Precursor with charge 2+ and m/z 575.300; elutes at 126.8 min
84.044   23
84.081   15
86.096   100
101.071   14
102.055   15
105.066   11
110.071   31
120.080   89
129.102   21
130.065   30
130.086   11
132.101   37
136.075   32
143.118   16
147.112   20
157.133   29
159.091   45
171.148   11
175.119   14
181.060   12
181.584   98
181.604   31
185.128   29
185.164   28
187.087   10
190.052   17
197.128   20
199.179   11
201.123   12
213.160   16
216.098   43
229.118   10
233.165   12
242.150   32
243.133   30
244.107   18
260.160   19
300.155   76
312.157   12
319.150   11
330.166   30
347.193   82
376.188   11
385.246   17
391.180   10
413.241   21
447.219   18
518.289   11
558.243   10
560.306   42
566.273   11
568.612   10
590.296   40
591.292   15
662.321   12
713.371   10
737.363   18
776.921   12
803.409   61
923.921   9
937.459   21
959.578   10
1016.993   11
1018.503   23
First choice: LADLFGWSQL
Chance of being right: 0.99
Calculated mass: 1148.5866 Da | Cleavages seen: 7 of 9 | From protein: Alpha-adducin (ADD1, P35611) | Location: 155-164 | Measured neutral mass: 1148.585 Da
Interpreted peaks: immonium Q-NH3 (84.044), immonium L/I (86.096), immonium Q (101.071), immonium F (120.080), y1+ (132.101), a2+ (157.133), immonium W (159.091), b2+ (185.128), int(DL-CO) (201.123), int(SQ) (216.098), int(DL) (229.118), y2-H2O+ (242.150), y2-NH3+ (243.133), int(GW) (244.107), y2+ (260.160), b3+ (300.155), y3-NH3+ (330.166), y3+ (347.193), int(DLF) (376.188), a4+ (385.246), b4+ (413.241), b5+ (560.306), y5+ (590.296), y6+ (737.363), b7+ (803.409), b9+ (1018.503)

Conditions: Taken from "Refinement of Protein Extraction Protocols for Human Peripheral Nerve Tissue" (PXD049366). Origin (species): Homo sapiens. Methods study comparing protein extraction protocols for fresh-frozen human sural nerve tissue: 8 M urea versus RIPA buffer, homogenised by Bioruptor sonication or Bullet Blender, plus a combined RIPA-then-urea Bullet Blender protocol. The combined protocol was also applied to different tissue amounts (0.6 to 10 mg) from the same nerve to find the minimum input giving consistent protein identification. Tissue lysed in 8 M urea and/or RIPA buffer (Bioruptor or Bullet Blender), reduced with DTT, alkylated with IAA, ethanol precipitated, Lys-C/trypsin digested; nanoLC C18 on Orbitrap Eclipse, positive DDA, HCD. Recorded for this sample: material: sural nerve tissue, fresh frozen; extract: RIPA buffer then 8 M urea, Bullet Blender; dose: 10000 µg tissue. The protease here was trypsin. Precursors were fragmented using HCD; instrument: Orbitrap Eclipse.